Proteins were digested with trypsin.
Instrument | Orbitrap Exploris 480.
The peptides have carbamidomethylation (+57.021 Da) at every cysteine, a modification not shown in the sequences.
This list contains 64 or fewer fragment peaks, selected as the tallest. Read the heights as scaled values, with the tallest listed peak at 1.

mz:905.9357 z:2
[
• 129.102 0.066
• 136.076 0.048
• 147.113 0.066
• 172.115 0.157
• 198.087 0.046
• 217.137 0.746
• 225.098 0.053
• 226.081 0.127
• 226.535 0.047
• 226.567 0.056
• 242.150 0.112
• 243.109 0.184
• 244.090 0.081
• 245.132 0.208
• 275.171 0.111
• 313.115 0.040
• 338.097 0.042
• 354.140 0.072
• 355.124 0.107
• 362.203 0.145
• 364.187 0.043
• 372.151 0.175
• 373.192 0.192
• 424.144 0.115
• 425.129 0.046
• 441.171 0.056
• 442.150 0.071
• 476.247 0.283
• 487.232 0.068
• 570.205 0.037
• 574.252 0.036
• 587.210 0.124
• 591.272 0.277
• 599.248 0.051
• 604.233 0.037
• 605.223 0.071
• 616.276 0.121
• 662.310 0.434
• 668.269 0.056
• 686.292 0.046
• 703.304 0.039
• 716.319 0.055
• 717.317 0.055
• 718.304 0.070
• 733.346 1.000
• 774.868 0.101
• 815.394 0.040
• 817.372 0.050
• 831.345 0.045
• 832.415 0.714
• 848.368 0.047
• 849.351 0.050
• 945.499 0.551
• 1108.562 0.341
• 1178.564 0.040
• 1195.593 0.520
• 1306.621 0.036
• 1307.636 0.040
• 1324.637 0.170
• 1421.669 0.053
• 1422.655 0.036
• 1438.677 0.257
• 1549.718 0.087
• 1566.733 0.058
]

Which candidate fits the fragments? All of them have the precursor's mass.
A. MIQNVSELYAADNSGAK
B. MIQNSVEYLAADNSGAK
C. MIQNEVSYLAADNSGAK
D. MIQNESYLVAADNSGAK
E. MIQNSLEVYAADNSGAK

D
How many b and y ions match? 13 for A, 13 for B, 15 for C, 19 for D and 13 for E.

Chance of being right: 99%
Peak annotations:
147.113 y1 +K
275.171 y3 +GA
362.203 y4 +S
476.247 y5 +N
591.272 y6 +D
662.310 y7 +A
733.346 y8 +A
832.415 y9 +V
945.499 y10 +L
1108.562 y11 +Y
1195.593 y12 +S
1324.637 y13 +E
1438.677 y14 +N
1566.733 y15 +Q
245.132 b2 +MI
373.192 b3 +Q
487.232 b4 +N
616.276 b5 +E
703.304 b6 +S
129.102 y1-H2O
574.252 y6-NH3
716.319 y8-NH3
815.394 y9-NH3
1178.564 y12-NH3
1306.621 y13-H2O
1549.718 y15-NH3
774.868 y15-H2O 2+
599.248 b5-NH3
849.351 b7-NH3
217.137 a2
226.081 int. NE-H2O
242.150 int. IQ
243.109 int. QN
244.090 int. NE
354.140 int. QNE-H2O
364.187 int. SYL
372.151 int. QNE
136.076 immonium Y